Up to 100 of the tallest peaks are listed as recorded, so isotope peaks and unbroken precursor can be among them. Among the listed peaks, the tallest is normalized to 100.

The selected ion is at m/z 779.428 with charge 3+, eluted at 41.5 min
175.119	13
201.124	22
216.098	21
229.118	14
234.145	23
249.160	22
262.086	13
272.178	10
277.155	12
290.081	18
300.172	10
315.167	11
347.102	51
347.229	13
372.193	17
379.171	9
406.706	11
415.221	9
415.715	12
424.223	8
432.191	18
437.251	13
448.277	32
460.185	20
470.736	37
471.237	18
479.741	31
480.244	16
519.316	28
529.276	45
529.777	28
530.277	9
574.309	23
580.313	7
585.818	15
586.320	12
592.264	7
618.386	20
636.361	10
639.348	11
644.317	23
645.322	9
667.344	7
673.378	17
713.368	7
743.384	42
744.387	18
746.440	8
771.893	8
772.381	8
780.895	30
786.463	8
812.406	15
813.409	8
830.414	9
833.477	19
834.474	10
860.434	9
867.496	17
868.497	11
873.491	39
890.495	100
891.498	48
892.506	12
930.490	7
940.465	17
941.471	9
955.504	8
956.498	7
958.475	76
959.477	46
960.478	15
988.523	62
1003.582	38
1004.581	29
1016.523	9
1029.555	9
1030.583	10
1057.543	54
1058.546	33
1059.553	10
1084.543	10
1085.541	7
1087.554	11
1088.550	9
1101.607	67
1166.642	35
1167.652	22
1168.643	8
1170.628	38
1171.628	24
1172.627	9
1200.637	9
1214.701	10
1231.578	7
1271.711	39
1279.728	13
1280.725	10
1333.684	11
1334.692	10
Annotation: 201.12 LS internal, 216.10 SQ internal, 234.15 y2, 249.16 LY-CO internal, 277.16 LY internal, 315.17 VSQ internal, 347.23 y3, 372.19 b8++, 379.17 b4, 406.71 b9-H2O++, 415.72 b9++, 448.28 y4, 470.74 b10-H2O++, 471.24 b10-H2O++ 13C, 479.74 b10++, 480.24 b10++ 13C, 519.32 y5, 529.28 b11++, 529.78 b11++ 13C, 530.28 b11++ 13C2, 580.31 PPAVSQ internal, 585.82 b12++, 586.32 b12++ 13C, 618.39 y6, 644.32 b7, 645.32 b7 13C, 667.34 b13++, 743.38 b8, 744.39 b8 13C, 746.44 y7, 812.41 b9-H2O, 813.41 b9-H2O 13C, 830.41 b9, 833.48 y8, 834.47 y8 13C, 873.49 y17-H2O++, 890.50 y9, 891.50 y9 13C, 892.51 y9 13C2, 940.47 b10-H2O, 941.47 b10-H2O 13C, 958.48 b10, 959.48 b10 13C, 960.48 b10 13C2, 1003.58 y10, 1004.58 y10 13C, 1029.56 a11, 1057.54 b11, 1058.55 b11 13C, 1059.55 b11 13C2, 1166.64 y11, 1167.65 y11 13C, 1168.64 parent++, 1170.63 b12, 1171.63 b12 13C, 1172.63 b12 13C2, 1279.73 y12, 1280.73 y12 13C, 1333.68 b13, 1334.69 b13 13C
Sequences that fit:
  SGPHPPAVSQVLYLGSQVATLSK | 99%
PTMs: none; Elemental formula: C105H170N28O32; Calculated mass: 2335.2536 Da; Bond coverage: 16 of 22; Source protein: PDZ and LIM domain 5 (PDLIM5, A0A8D1KNL1); Protein positions: 220-242; Taxon: Sus scrofa; Precursor neutral mass: 2335.262 Da

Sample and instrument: The sample was sourced from Sus scrofa domesticus. Decellularized porcine heart extracellular matrix (HEM) hydrogel, used as a scaffold for engineered human cardiac tissues, was profiled by bottom-up proteomics. The design tests reproducibility across production batches from one donor (A#1–A#3) and across different donor hearts (A, B, C). Experimental condition: material: decellularized heart extracellular matrix hydrogel. Enzyme: trypsin. Setup: Q Exactive HF, HCD.